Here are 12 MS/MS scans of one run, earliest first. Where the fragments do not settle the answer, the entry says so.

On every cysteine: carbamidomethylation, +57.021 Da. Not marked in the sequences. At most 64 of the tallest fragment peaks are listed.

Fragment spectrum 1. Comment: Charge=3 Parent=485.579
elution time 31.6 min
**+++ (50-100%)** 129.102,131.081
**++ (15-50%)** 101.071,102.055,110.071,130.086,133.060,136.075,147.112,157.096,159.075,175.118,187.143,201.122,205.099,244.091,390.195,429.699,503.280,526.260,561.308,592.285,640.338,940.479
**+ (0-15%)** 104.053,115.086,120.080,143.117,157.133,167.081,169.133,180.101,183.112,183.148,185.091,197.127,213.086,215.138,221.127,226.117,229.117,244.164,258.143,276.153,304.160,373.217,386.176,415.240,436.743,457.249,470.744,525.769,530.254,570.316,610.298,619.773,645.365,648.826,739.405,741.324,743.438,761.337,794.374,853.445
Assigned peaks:
147.112  y1 +K
276.153  y2 +E
390.195  y3 +N
503.280  y4 +L
640.338  y5 +H
739.405  y6 +V
853.445  y7 +N
940.479  y8 +S
470.744  y8^2+
592.285  y10^2+ +DQ
648.826  y11^2+ +L
159.075  b2 +SA
129.102  y1-H2O
130.086  y1-NH3
258.143  y2-H2O
525.769  y9-H2O^2+
526.260  y9-NH3^2+
131.081  a2
244.164  a3
101.071  Imm-Q
102.055  Imm-E
110.071  Imm-H
Candidate peptides:
1) SALDQSNVHLNEK (prob. 0.99)
Molecular formula: C60H99N19O23
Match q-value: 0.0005
Protein: Keratin 15 (krt94, A0A671TYG4)
Observed mass: 1453.715 Da
Cleavage: one end was not made by the enzyme
Stretches of unproven order: S1-A2, D4-Q5

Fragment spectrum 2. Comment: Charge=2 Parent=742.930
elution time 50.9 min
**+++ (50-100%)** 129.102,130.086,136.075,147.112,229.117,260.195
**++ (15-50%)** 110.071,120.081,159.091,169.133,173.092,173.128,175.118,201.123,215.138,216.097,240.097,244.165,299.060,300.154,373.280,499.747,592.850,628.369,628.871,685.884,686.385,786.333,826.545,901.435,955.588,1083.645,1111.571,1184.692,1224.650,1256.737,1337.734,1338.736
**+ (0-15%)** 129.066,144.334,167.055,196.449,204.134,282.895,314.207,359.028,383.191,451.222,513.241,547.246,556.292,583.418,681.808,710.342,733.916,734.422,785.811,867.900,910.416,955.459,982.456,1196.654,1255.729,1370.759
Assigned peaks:
147.112  y1 +K
260.195  y2 +L
373.280  y3 +I
583.418  y5 +PI
826.545  y7 +SR
955.588  y8 +E
1083.645  y9 +Q
1184.692  y10 +T
592.850  y10^2+
1255.729  y11 +A
628.369  y11^2+
1370.759  y12 +D
685.884  y12^2+
229.117  b2 +ID
300.154  b3 +A
901.435  b8
451.222  b8^2+
499.747  b9^2+ +P
1111.571  b10 +I
556.292  b10^2+
1224.650  b11 +I
1337.734  b12 +L
129.102  y1-H2O
130.086  y1-NH3
383.191  b4-H2O
201.123  a2
1196.654  a11
733.916  precursor-NH3^2+
173.092  internal-AT
628.871  y11^2+ isotope
686.385  y12^2+ isotope
734.422  precursor-NH3^2+ isotope
1256.737  y11 isotope
1338.736  b12 isotope
Candidate peptides:
1) IDATQESRPIILK at M+1 (prob. 0.99)
Molecular formula: C65H114N18O21
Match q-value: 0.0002
Protein: Crystallin beta-gamma domain containing 1a (crybg1a, A0A671W128)
Observed mass: 1483.845 Da (M+1 peak)
Stretches of unproven order: S7-R8

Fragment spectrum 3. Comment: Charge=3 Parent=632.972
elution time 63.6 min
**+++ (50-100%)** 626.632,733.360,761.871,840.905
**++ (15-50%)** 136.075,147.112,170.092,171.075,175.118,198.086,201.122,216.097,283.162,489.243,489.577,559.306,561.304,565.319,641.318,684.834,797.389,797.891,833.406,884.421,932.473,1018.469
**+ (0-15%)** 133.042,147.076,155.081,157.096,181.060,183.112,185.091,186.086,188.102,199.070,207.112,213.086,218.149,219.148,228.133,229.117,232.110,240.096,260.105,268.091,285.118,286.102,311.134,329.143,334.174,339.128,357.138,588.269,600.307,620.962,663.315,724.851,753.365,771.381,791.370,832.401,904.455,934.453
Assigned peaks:
175.118  y1 +R
565.319  y4 +AYR
283.162  y4^2+
561.304  y9^2+
641.318  y10^2+ +C
684.834  y11^2+ +S
733.360  y12^2+ +P
761.871  y13^2+ +G
797.389  y14^2+ +A
840.905  y15^2+ +S
884.421  y16^2+ +S
216.097  b2 +QS
663.315  y5-NH3
791.370  y6-NH3
904.455  y7-NH3
724.851  y12-NH3^2+
753.365  y13-NH3^2+
198.086  b2-H2O
199.070  b2-NH3
285.118  b3-H2O
286.102  b3-NH3
357.138  b4-NH3
188.102  a2
626.632  precursor-H2O^3+
155.081  internal-GP
157.096  internal-PS-CO
183.112  internal-SL-H2O
185.091  internal-PS
201.122  internal-SL
133.042  Imm-C(cam)
136.075  Imm-Y
797.891  y14^2+ isotope
Candidate peptides:
1) QSSAGPSCSLLQDAYRR at M+1 (prob. 0.99)
Molecular formula: C77H126N26O28S
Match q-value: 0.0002
Protein: Beta-hexosaminidase (HEXB, A0A671W3X0)
Observed mass: 1895.894 Da (M+1 peak)
Stretches of unproven order: S9-D13, A14-R16

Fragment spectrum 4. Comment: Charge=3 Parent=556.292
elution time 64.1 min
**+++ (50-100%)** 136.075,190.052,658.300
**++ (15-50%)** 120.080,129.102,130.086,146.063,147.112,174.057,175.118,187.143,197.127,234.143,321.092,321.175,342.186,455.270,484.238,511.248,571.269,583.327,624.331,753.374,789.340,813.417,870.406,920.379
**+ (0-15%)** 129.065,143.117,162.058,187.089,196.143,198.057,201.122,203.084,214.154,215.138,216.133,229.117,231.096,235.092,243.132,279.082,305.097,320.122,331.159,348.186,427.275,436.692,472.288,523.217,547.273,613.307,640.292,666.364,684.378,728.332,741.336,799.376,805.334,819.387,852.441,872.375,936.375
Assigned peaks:
147.112  y1 +K
234.143  y2 +S
348.186  y3 +N
511.248  y4 +Y
624.331  y5 +L
753.374  y6 +E
852.441  y7 +V
342.186  b3 +RNA
455.270  b4 +I
583.327  b5 +Q
684.378  b6 +T
813.417  b7 +E
129.102  y1-H2O
130.086  y1-NH3
216.133  y2-H2O
331.159  y3-NH3
666.364  b6-H2O
427.275  a4
136.075  Imm-Y
Candidate peptides:
1) RNAIQTEVELYNSK at M+2 (prob. 0.99)
Molecular formula: C71H117N21O25
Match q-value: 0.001
Protein: Envoplakin a (evpla, A0A671YGU6)
Observed mass: 1665.854 Da (M+2 peak)
Stretches of unproven order: R1-A3

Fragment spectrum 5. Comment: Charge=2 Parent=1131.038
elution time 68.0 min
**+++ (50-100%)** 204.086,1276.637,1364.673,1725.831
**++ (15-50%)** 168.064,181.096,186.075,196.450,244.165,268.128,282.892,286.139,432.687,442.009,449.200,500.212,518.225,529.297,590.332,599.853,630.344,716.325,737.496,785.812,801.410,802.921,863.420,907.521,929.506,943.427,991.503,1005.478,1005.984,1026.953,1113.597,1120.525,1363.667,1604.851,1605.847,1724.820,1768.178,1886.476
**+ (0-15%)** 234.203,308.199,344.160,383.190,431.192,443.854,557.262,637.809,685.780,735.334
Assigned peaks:
244.165  y2 +PK
529.297  y5 +PTS
630.344  y6 +T
991.503  y9 +PTY
1276.637  y12 +PTS
1363.667  y13 +S
1724.820  y16 +PTY
1005.478  y19^2+ +PTS
449.200  b4
431.192  b4-H2O
518.225  b5-H2O
716.325  b7-H2O
268.128  internal-SPT-H2O
286.139  internal-SPT
383.190  internal-PTSP
1005.984  y19^2+ isotope
1364.673  y13 isotope
1725.831  y16 isotope
Candidate peptides:
1) YSPTSPTYSPTSPTYTPTSPK at M+1 (prob. 0.90)
Molecular formula: C102H150N22O36
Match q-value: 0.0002
Protein: DNA-directed RNA polymerase subunit (POLR2A, A0A671VS92)
Observed mass: 2260.061 Da (M+1 peak)
Stretches of unproven order: Y1-S2, P3-T4, P6-Y8, P10-S12, P13-Y15, P17-S19, P20-K21

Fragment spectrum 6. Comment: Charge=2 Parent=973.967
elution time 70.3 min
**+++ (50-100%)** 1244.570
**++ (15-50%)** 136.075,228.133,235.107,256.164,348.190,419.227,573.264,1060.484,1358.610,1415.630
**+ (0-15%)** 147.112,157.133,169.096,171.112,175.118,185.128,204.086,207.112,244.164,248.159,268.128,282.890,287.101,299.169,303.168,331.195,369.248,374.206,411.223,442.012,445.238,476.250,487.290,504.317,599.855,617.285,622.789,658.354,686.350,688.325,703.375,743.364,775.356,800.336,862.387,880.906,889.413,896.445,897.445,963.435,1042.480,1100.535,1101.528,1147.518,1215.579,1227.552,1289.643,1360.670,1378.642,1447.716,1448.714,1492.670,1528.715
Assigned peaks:
147.112  y1 +K
244.164  y2 +P
331.195  y3 +S
445.238  y4 +N
617.285  y6 +GD
688.325  y7 +A
775.356  y8 +S
862.387  y9 +S
963.435  y10 +T
1060.484  y11 +P
1147.518  y12 +S
1244.570  y13 +P
622.789  y13^2+
1358.610  y14 +N
1415.630  y15 +G
1528.715  y16 +L
235.107  b2 +YA
348.190  b3 +L
419.227  b4 +A
703.375  b7 +LGN
1042.480  y11-H2O
1227.552  y13-NH3
686.350  b7-NH3
207.112  a2
157.133  internal-AL-CO
171.112  internal-LG
185.128  internal-AL
256.164  internal-ALA
369.248  internal-ALAL
136.075  Imm-Y
Candidate peptides:
1) YALALGNPSPTSSAGDNSPK (prob. 0.90)
Molecular formula: C83H131N23O31
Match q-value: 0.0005
Protein: Mucin-5AC-like (LOC115574765, A0A671YMJ9)
Observed mass: 1945.919 Da
Stretches of unproven order: Y1-A2, G15-D16

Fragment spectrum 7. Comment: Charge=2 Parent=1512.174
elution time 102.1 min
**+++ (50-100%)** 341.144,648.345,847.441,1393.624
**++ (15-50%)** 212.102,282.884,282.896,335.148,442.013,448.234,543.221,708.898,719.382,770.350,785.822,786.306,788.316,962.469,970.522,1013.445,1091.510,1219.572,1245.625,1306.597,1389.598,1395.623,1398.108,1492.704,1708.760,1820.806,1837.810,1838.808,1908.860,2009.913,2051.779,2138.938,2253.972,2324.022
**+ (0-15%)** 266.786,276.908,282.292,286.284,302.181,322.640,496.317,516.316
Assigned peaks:
335.148  y2 +CR
448.234  y3 +I
648.345  y5 +SI
719.382  y6 +A
847.441  y7 +Q
962.469  y8 +D
1091.510  y9 +E
1219.572  y10 +Q
1306.597  y11 +S
1393.624  y12 +S
1492.704  y13 +V
1708.760  y15 +SE
1837.810  y16 +E
1908.860  y17 +A
2009.913  y18 +T
2138.938  y19 +E
2324.022  y21 +AN
1398.108  y25^2+
770.350  b7
1013.445  b9 +NE
1820.806  y16-NH3
1389.598  y25-NH3^2+
212.102  internal-PN
341.144  internal-PNE
543.221  internal-PNEMA
1838.808  y16 isotope
Candidate peptides:
1) NLPNEMANETAESEVSSQEDQASIICR at M+1 (prob. 0.99)
Molecular formula: C120H196N36O51S2
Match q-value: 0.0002
Protein: Crystallin beta-gamma domain containing 1a (crybg1a, A0A671W128)
Observed mass: 3022.333 Da (M+1 peak)
Stretches of unproven order: N1-L2, P3-M6, S13-E14, S23-I24, C26-R27

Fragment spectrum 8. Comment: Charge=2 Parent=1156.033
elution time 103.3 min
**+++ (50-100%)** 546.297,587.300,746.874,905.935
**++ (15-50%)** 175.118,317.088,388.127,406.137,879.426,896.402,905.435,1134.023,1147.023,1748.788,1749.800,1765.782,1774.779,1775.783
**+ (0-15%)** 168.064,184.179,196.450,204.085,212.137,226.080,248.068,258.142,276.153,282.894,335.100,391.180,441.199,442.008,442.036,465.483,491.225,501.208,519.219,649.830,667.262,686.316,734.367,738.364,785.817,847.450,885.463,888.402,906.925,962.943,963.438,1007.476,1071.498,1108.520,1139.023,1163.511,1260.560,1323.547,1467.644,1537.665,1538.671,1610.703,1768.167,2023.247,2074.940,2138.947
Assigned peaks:
276.153  y2 +EK
391.180  y3 +D
587.300  y5 +PV
734.367  y6 +F
847.450  y7 +L
1007.476  y8 +C
1108.520  y9 +T
1537.665  y13
248.068  b2 +SC
335.100  b3 +S
406.137  b4 +A
519.219  b5 +L
258.142  y2-H2O
317.088  b3-H2O
388.127  b4-H2O
501.208  b5-H2O
491.225  a5
1538.671  y13 isotope
Candidate peptides:
1) SCSALPRADQDTCLFPVDEK at M+2 (prob. 0.60)
2) SCSALPRADQ[Deamidated]DTCLFPVDEK at M+1 (prob. 0.40)
Protein: glutamine--fructose-6-phosphate transaminase (isomerizing) (GFPT1, A0A671UHW3)
Observed mass: 2310.051 Da (M+2 peak)

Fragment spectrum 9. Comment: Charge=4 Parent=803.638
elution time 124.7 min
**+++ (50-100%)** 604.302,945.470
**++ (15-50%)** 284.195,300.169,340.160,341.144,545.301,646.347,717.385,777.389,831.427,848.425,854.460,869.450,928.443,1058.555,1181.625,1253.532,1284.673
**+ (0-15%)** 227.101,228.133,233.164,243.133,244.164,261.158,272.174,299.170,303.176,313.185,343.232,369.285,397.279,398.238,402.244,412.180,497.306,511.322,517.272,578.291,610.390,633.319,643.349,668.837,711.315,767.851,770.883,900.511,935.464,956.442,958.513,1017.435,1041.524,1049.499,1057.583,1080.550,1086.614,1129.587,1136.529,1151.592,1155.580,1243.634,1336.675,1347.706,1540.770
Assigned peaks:
545.301  y5
646.347  y6 +T
777.389  y7 +M
848.425  y8 +A
935.464  y9 +S
1049.499  y10 +N
1136.529  y11 +S
243.133  b2 +EI
299.170  internal-LNA
340.160  internal-PNQ
Candidate peptides:
1) EIPNQPPMDAHTANFLLNASNSAMTPATTR at M+1 (prob. 0.65)
2) EIPN[Deamidated]QPPMDAHTANFLLNASNSAMTPATTR (prob. 0.10)
3) EIPNQPPMDAHTAN[Deamidated]FLLNASNSAMTPATTR (prob. 0.05)
4) EIPNQPPMDAHTANFLLN[Deamidated]ASNSAMTPATTR (prob. 0.05)
Protein: ATP-citrate synthase (ACLY, A0A671Y249)
Observed mass: 3210.523 Da (M+1 peak)

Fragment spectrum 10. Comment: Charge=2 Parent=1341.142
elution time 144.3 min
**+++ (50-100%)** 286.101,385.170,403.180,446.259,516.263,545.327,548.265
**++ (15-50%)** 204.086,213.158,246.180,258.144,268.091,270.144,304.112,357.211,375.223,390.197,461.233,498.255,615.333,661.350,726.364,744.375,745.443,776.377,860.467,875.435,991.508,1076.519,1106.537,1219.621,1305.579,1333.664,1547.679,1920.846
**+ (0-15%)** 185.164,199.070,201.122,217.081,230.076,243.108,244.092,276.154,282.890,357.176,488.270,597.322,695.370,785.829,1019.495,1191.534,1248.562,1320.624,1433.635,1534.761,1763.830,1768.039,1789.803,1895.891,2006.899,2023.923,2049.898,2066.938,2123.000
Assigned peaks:
246.180  y2 +VK
375.223  y3 +E
446.259  y4 +A
545.327  y5 +V
745.443  y7 +SI
860.467  y8 +D
991.508  y9 +M
1106.537  y10 +D
1219.621  y11 +L
2066.938  y18
217.081  b2 +DT
304.112  b3 +S
403.180  b4 +V
516.263  b5 +I
615.333  b6 +V
744.375  b7 +E
357.211  y3-H2O
1920.846  y17-NH3
2049.898  y18-NH3
199.070  b2-H2O
286.101  b3-H2O
385.170  b4-H2O
498.255  b5-H2O
597.322  b6-H2O
726.364  b7-H2O
488.270  a5
185.164  internal-VI-CO
201.122  internal-SI
213.158  internal-VI
230.076  internal-DN
Candidate peptides:
1) DTSVIVEMDNSRN[Deamidated]LDMDSIVAEVK (prob. 0.70)
2) DTSVIVEMDNSRNLDMDSIVAEVK at M+1 (prob. 0.15)
3) DTSVIVEMDN[Deamidated]SRNLDMDSIVAEVK (prob. 0.05)
Observed mass: 2680.269 Da

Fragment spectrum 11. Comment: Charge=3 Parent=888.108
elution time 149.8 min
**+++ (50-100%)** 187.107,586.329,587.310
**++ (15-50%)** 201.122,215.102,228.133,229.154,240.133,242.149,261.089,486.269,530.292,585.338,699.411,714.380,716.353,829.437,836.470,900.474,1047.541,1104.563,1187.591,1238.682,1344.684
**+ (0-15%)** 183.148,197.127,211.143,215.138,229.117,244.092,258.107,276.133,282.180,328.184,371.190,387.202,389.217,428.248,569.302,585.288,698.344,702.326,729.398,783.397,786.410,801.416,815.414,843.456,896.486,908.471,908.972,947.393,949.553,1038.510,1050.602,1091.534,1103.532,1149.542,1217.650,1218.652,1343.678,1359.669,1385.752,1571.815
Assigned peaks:
586.329  y5
699.411  y6 +I
836.470  y7 +H
949.553  y8 +I
1050.602  y9 +T
1238.682  y11 +ST
1385.752  y12 +F
1571.815  y14 +DA
786.410  y14^2+
908.471  y16^2+ +ML
1038.510  y18^2+ +ME
215.102  b2 +DV
328.184  b3 +L
585.288  b5 +QE
569.302  y5-NH3
187.107  a2
371.190  internal-LQE
908.972  y16^2+ isotope
Candidate peptides:
1) DVLQEMEMLDAFSTTIHIPNISR at M+2 (prob. 0.99)
Molecular formula: C115H186N30O38S2
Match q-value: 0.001
Protein: Vesicle-fusing ATPase (NSF, A0A671XK59)
Observed mass: 2661.302 Da (M+2 peak)
Stretches of unproven order: D1-V2, Q4-E5, M6-E7, M8-L9, D10-A11, S13-T14, P19-R23

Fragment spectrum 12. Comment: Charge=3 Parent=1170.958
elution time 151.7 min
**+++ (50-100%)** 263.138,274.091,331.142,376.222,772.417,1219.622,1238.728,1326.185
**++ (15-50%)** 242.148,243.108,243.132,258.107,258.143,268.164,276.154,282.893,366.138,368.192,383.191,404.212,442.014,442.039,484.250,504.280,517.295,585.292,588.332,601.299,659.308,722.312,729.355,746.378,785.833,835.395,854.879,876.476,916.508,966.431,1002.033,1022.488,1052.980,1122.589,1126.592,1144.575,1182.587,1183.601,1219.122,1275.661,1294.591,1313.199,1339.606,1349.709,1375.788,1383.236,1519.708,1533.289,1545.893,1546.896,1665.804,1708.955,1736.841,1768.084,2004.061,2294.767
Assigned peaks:
276.154  y2 +EK
404.212  y3 +Q
517.295  y4 +I
588.332  y5 +A
1238.728  y11
1375.788  y12 +H
1545.893  y14 +GI
1708.955  y15 +Y
1002.033  y17^2+ +MY
1183.601  y20^2+ +DTF
1219.122  y21^2+ +A
1275.661  y22^2+ +I
1326.185  y23^2+ +T
263.138  b2 +VY
376.222  b3 +L
504.280  b5 +AG
746.378  b7 +NQ
258.143  y2-H2O
601.299  b6-NH3
729.355  b7-NH3
242.148  internal-LAG
243.108  internal-AGN
1219.622  y21^2+ isotope
1546.896  y14 isotope
Candidate peptides:
1) VYLAGNQLTIADTFMYYGIHPLIVDLAIQEK at M+1 (prob. 0.99)
Molecular formula: C164H253N37O46S
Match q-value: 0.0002
Protein: Eukaryotic translation elongation factor 1 epsilon 1 (EEF1E1, A0A671VQ13)
Observed mass: 3509.852 Da (M+1 peak)
Stretches of unproven order: V1-Y2, A4-G5, N6-Q7, D12-F14, M15-Y16, G18-I19, P21-L26, E30-K31

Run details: Organism(s): Sparus aurata. Experimental condition: material: skin mucus; treatment: hypoxia. Protease for the digest: trypsin. Which instrument? Q Exactive.